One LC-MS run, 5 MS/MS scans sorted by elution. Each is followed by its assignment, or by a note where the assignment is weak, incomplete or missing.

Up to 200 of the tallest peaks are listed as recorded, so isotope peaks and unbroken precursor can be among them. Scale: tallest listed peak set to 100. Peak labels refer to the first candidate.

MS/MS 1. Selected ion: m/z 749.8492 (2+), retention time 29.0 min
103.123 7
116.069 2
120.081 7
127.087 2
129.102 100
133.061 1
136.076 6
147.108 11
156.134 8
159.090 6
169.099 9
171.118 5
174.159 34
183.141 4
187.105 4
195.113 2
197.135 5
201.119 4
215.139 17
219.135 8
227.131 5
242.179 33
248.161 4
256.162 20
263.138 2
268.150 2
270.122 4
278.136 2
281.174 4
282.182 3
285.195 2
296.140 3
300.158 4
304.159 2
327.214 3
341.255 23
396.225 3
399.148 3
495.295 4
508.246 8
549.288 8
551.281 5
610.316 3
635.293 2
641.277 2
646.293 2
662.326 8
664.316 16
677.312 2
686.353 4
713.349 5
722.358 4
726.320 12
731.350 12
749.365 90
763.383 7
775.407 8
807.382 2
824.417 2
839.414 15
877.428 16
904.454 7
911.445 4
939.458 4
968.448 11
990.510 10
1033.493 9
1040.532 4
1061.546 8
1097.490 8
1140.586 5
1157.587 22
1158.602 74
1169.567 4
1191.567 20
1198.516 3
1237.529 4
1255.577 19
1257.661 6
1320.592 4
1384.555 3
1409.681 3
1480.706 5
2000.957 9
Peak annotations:
120.081	Imm-F
215.139	a2
300.158	b3
304.159	y2
508.246	y4
641.277	b6-H2O
662.326	y6-CH4SO
726.320	y6
775.407	y7-CH4SO
839.414	y7
904.454	y8-CH4SO
968.448	y8
1033.493	y9-CH4SO
1097.490	y9
1191.567	y11-CH4SO
1198.516	y10
1237.529	y11-H2O
1255.577	y11
Peptide candidates:
- IEGTEELM[Oxidation]AGFER with an M+1 precursor	90%
Backbone bonds with an ion: 8 of 12

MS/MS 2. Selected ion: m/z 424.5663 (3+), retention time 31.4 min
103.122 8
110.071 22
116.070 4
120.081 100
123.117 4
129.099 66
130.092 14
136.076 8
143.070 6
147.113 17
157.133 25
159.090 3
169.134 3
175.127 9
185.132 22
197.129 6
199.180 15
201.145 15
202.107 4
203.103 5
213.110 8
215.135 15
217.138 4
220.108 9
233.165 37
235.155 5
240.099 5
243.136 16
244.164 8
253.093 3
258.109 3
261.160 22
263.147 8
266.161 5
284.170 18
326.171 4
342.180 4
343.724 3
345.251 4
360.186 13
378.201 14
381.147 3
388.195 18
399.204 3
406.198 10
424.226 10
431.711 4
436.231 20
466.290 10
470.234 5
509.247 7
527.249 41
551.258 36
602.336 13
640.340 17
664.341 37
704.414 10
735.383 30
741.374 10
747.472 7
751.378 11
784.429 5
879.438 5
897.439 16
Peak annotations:
110.071	Imm-H
120.081	Imm-F
147.113	y1
233.165	a2
261.160	b2
266.161	y2-H2O
284.170	y2
399.204	y3
470.234	y4
509.247	y5-H2O
527.249	y5
640.340	y6
751.378	y7-NH3
784.429	b7-NH3
879.438	y8-H2O
897.439	y8
Peptide candidates:
- FLIEQLGADHK with an M+1 precursor	99%
Backbone bonds with an ion: 8 of 10

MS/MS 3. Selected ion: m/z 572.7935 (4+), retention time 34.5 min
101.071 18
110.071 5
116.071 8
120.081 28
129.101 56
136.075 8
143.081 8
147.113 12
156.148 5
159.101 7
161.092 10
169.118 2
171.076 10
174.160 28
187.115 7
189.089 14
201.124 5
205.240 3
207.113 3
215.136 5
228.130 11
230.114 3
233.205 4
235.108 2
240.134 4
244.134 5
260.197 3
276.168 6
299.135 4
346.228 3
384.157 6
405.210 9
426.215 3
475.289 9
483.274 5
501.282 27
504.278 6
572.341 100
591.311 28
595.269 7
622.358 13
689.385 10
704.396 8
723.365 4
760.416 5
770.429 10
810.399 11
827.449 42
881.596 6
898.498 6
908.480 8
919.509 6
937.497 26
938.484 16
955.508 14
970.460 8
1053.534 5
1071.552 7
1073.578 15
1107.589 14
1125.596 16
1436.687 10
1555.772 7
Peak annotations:
101.071	Imm-Q
110.071	Imm-H
120.081	Imm-F
136.075	Imm-Y
228.130	b2
244.134	y4-NH3++
276.168	y2
405.210	y3
504.278	y4
591.311	y5
704.396	y6
908.480	y8
1436.687	b13
Peptide candidates:
- VQLNEYTHSHGIGFISVETR with an M+1 precursor	90%
Backbone bonds with an ion: 8 of 19

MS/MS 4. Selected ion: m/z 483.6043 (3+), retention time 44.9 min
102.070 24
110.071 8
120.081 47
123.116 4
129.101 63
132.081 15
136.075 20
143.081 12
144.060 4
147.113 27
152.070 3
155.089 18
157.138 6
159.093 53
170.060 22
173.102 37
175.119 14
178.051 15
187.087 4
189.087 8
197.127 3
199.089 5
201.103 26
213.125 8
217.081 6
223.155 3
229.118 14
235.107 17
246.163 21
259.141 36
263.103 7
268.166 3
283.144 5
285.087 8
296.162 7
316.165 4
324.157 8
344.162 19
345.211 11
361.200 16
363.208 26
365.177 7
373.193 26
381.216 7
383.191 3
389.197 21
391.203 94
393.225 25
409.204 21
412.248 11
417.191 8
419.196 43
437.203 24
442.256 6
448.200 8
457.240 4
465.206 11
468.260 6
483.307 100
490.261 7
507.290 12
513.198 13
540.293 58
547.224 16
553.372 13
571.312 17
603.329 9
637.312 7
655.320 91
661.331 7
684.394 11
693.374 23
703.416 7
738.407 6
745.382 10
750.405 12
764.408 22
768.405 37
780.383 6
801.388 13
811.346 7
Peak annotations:
120.081	Imm-F
129.101	y1-H2O
147.113	y1
159.093	Imm-W
197.127	y3++
213.125	b4-NH3++
490.261	y4-NH3
507.290	y4
571.312	b5
684.394	b6
693.374	y5
738.407	b7-NH3
764.408	y6
Peptide candidates:
- KLAEELAWNFVK with an M+1 precursor	75%

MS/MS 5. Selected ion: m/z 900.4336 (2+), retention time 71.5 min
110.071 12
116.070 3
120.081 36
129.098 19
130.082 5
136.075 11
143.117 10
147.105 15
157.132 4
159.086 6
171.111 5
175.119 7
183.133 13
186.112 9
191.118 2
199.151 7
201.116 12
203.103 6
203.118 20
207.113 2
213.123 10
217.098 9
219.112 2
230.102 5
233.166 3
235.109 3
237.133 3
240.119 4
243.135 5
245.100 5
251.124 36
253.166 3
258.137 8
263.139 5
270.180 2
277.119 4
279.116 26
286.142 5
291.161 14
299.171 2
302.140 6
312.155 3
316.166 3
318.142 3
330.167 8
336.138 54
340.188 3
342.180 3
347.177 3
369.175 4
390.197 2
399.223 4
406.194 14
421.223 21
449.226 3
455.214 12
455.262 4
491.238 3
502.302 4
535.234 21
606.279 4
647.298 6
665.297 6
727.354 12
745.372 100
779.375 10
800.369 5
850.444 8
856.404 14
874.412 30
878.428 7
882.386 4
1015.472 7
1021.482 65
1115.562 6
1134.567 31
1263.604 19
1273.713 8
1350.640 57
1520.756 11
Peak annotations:
120.081	Imm-F
143.117	int(GI-CO)
171.111	int(GI)
243.135	int(EI)
251.124	a2
277.119	int(FE)
279.116	b2
312.155	int(ISE-H2O)
330.167	int(ISE)
336.138	b3
340.188	int(EPI)
406.194	y4
449.226	b4
455.214	int(PIED)
535.234	y5
665.297	b6
727.354	y7-H2O
745.372	y7
856.404	y8-H2O
874.412	y8
1021.482	y9
1134.567	y10
1263.604	y11
1350.640	y12
1520.756	y14
Peptide candidates:
- FMGISEIFEPIEDGSK with an M+1 precursor	99%
Backbone bonds with an ion: 10 of 15

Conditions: The sample was digested using trypsin.